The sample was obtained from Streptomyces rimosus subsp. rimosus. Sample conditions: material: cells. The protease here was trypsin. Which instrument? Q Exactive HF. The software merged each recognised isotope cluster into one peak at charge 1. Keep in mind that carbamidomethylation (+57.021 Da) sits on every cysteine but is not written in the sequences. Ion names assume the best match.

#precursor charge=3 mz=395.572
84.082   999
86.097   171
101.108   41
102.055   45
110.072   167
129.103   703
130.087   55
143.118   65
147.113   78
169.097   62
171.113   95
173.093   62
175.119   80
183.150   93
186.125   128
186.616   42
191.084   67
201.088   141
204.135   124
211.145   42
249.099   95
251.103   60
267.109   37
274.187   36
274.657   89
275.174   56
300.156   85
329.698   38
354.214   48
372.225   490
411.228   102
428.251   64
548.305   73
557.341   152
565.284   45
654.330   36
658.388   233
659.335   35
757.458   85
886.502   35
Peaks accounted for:
- Imm-K-NH3, 84.082
- y1-H2O, 129.103
- y4, 372.225
- y7, 658.388
- y6, 557.341
- y2-H2O, 186.125
- y2, 204.135
- b4-NH3, 411.228
- int VAE, 300.156
- y8, 757.458
- y1, 147.113
- b4, 428.251
- y3, 275.174
- y1-NH3, 130.087
- y4-H2O, 354.214
- Imm-E, 102.055
- b2-NH3, 211.145
- y4^2, 186.616
- a1, 101.108
- y7^2, 329.698
- y9, 886.502
Proposed sequence: KVAEVTGKPAGK, probability 99%
Modified residues: none
Molecular formula: C52H93N15O16
Monoisotopic mass: 1183.6925 Da
Share of listed intensity explained: 71%
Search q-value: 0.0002
Organism: Streptomyces rimosus
Neutral mass: 1183.694 Da
Order not fixed by the main ion series: K1-A3, G7-K8